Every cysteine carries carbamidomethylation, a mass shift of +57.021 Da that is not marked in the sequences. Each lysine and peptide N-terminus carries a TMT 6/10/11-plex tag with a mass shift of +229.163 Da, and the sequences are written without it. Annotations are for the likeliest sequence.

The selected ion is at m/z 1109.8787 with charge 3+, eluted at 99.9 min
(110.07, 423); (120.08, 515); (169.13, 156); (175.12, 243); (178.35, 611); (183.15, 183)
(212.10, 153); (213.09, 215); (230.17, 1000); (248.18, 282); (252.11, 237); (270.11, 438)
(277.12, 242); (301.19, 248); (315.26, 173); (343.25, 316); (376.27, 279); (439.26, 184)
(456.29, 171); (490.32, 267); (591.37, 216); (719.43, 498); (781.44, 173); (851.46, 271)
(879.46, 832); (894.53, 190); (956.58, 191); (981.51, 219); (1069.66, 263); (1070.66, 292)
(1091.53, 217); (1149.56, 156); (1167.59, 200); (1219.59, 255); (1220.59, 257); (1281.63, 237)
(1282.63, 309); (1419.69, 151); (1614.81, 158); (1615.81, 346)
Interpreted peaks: Imm-H at 110.07, Imm-F at 120.08, y1 at 175.12, int. PD at 213.09, whole tag at 230.17, int. HN at 252.11, int. PDG at 270.11, int. FE at 277.12, a1 at 315.26, b1 at 343.25, y4-NH3 at 439.26, y4 at 456.29, b2 at 490.32, b3 at 591.37, b4 at 719.43, a5 at 851.46, b5 at 879.46, y8 at 981.51, b7 at 1091.53, y9 at 1167.59, b9 at 1219.59, b9 13C at 1220.59, y10 at 1281.63, y10 13C at 1282.63, y13 at 1614.81
Candidates, best first:
#1 IFTQCPDGAFEAFPVHNWYNFTPLAR (high, 99%)
Elemental formula: C154[13C]4H220N37[15N]O40S | Cleavages seen: 13 of 25 | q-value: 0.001 | Protein's organism: Homo sapiens

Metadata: The study's record names Homo sapiens and Mus musculus. Sample details: material: patient-derived xenograft tumor; clinical group: ER-positive breast cancer; fraction: 04. Proteolysis: trypsin. Precursors were fragmented using HCD; instrument: LTQ Orbitrap.